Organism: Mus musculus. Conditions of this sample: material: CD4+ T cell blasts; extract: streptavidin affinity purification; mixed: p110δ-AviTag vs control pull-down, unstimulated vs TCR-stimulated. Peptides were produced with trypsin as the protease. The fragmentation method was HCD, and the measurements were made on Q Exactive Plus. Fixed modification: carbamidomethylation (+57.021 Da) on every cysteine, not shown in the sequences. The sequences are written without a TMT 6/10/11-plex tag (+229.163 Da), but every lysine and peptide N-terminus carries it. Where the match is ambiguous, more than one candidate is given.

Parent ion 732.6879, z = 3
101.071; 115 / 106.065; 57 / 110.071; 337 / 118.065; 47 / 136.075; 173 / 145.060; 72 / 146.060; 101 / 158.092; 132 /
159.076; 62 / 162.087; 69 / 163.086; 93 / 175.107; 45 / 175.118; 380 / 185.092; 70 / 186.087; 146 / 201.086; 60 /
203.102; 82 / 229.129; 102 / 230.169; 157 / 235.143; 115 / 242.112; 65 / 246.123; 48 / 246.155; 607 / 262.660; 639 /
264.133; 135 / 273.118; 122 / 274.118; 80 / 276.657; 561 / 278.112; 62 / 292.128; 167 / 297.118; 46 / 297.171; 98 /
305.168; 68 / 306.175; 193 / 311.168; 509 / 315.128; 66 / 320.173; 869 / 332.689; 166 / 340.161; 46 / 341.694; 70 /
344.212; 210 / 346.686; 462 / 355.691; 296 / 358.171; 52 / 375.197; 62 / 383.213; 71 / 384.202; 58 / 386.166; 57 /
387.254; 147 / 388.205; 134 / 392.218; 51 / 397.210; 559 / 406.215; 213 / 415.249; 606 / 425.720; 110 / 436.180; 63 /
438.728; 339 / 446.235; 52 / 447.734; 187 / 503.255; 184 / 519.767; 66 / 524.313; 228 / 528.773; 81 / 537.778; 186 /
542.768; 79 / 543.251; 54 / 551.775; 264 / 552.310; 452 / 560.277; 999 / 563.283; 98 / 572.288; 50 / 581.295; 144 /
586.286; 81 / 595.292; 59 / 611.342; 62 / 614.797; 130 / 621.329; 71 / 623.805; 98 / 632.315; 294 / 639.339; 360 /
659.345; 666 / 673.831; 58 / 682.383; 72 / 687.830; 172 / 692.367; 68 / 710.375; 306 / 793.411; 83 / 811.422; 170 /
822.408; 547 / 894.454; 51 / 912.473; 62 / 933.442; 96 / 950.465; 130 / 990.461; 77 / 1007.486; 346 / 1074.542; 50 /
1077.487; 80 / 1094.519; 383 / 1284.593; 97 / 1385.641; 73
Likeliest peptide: NAHSATTW[+3.9949]SGQYVGGAEAR (prob. 0.90)
PTMs: oxidation to kynurenine on W8; Elemental formula: C90[13C]4H143N28[15N]O32; Theoretical neutral mass: 2195.0558 Da; Precursor error: -6.4 ppm; Matched intensity: 80%; Source protein: Streptavidin (P22629); Organism: Streptomyces avidinii; Order not shown by the fragments: none
Fragment annotation:
- 101.071: imm(Q)
- 110.071: imm(H)
- 136.075: imm(Y)
- 145.060: internal SG
- 158.092: y1-NH3
- 159.076: internal SA
- 175.107: internal TT-CO
- 175.118: y1
- 185.092: internal TT-H2O
- 186.087: internal GQ
- 201.086: internal AE
- 203.102: internal TT
- 229.129: y2-NH3
- 230.169: tag ion
- 246.155: y2
- 264.133: internal TW[+3.9949]-CO
- 273.118: internal SGQ
- 274.118: internal TW[+3.9949]-H2O
- 276.657: b3++
- 278.112: internal W[+3.9949]S
- 292.128: internal TW[+3.9949]
- 311.168: b4-H2O++
- 315.128: internal GGAE
- 320.173: b4++
- 344.212: b1
- 346.686: b5-H2O++
- 355.691: b5++
- 358.171: y3-NH3
- 375.197: y3
- 387.254: a2
- 397.210: b6-H2O++
- 406.215: b6++
- 415.249: b2
- 436.180: internal TW[+3.9949]SG
- 446.235: y4
- 447.734: b7-H2O++
- 503.255: y5
- 524.313: a3
- 542.768: b8-H2O++
- 543.251: y6-NH3
- 551.775: b8++
- 552.310: b3
- 560.277: y6
- 586.286: b9-H2O++
- 595.292: b9++
- 611.342: a4
- 614.797: b10-H2O++
- 621.329: b4-H2O
- 623.805: b10++
- 639.339: b4
- 659.345: y7
- 682.383: a5
- 687.830: b11++
- 692.367: b5-H2O
- 710.375: b5
- 793.411: b6-H2O
- 811.422: b6
- 822.408: y8
- 894.454: b7-H2O
- 912.473: b7
- 933.442: y9-NH3
- 950.465: y9
- 990.461: y10-NH3
- 1007.486: y10
- 1077.487: y11-NH3
- 1094.519: y11
- 1284.593: y12
- 1385.641: y13